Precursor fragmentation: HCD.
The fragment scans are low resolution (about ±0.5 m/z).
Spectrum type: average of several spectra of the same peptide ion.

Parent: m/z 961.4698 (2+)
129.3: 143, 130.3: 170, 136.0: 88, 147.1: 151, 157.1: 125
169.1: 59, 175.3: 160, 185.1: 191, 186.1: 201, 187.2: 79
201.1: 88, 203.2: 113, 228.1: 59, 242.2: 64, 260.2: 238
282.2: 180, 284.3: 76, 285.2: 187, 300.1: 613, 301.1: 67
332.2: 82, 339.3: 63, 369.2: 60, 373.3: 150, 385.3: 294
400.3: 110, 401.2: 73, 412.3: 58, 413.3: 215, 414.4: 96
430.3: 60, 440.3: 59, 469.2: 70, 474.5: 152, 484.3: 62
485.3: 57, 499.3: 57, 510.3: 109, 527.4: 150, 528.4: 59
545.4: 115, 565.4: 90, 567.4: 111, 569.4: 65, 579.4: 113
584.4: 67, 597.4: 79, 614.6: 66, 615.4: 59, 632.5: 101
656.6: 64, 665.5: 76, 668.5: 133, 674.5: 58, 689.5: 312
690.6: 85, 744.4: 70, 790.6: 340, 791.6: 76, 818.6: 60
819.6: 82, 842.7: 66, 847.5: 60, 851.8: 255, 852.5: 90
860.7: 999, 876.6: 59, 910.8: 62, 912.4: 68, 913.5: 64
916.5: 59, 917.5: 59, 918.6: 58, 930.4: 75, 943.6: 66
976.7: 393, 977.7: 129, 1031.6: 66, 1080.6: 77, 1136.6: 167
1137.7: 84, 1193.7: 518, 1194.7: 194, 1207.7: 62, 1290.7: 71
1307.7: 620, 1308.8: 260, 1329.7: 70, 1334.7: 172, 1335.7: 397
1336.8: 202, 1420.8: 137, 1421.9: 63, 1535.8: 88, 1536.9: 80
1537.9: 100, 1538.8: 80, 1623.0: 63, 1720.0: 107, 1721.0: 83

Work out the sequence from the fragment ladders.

The precursor has m/z 961.4698 and charge 2+, which gives a neutral mass of 1920.925 Da.

With water plus a proton (19.018) as the starting point, the y ladder from the C-terminus reads:
y1 147.1: +128.1 = K/Q
y2 260.2: +113.1 = L/I
y3 373.3: +113.1 = L/I
y4 474.5: +101.2 = T
y5 545.4: +70.9 = A
y6 632.5: +87.1 = S
y7 689.5: +57.0 = G
y8 790.6: +101.1 = T
y9 976.7: +186.1 = W
y(n) 1136.6: +159.9 = perhaps C + G (order unknown)
y(n) 1193.7: +57.1 = G
y(n) 1307.7: +114.0 = N
y(n) 1420.8: +113.1 = L/I
y(n) 1535.8: +115.0 = D
y(n) 1720.0: +184.2 = perhaps A + L/I, or P + S (order unknown)
From the last y ion up to MH+: 201.9 = perhaps A + M, or C + V, or D + S, or T + T (order unknown)

The b series goes from the N-terminus, and its starting value is a proton (1.007):
b2 203.2: +202.2 = perhaps A + M, or C + V, or D + S, or T + T (order unknown)
b3 300.1: +96.9 = P

Given the precursor mass, the b ion at 300.1 and the y ion at 1535.8 break bonds that are 87.0 apart: S

These steps get as far as [202.2]PSDLNG[159.9]WTGSATLL(K/Q), leaving the gaps open. Any L could be I.

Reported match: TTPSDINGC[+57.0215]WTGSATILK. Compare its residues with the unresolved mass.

Gap 202.2 -> TT (202.095)
Gap 159.9 -> C[+57.0215] (160.031)
The peptide's calculated mass is 1920.925 Da.

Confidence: 99%
Assigned peaks:
  860.7 y16^2+
  1307.7 y12
  300.1 b3
  1193.7 y11
  976.7 y9
  790.6 y8
  689.5 y7
  1308.8 y12 isotope
  260.2 y2
  1194.7 y11 isotope
  185.1 b2-18
  282.2 b3-18
  130.3 y1-17
  1136.6 y10
  175.3 a2
  474.5 y4
  147.1 y1
  373.3 y3
  527.4 y5-18
  1420.8 y13
  977.7 y9 isotope
  545.4 y5
  203.2 b2
  1720.0 y16
  632.5 y6
  1535.8 y14
  690.6 y7 isotope
  1137.7 y10 isotope
  1721.0 y16 isotope
  1536.9 y14 isotope
  791.6 y8 isotope
  242.2 y2-18
  1421.9 y13 isotope
  484.3 b5-18
  369.2 b4-18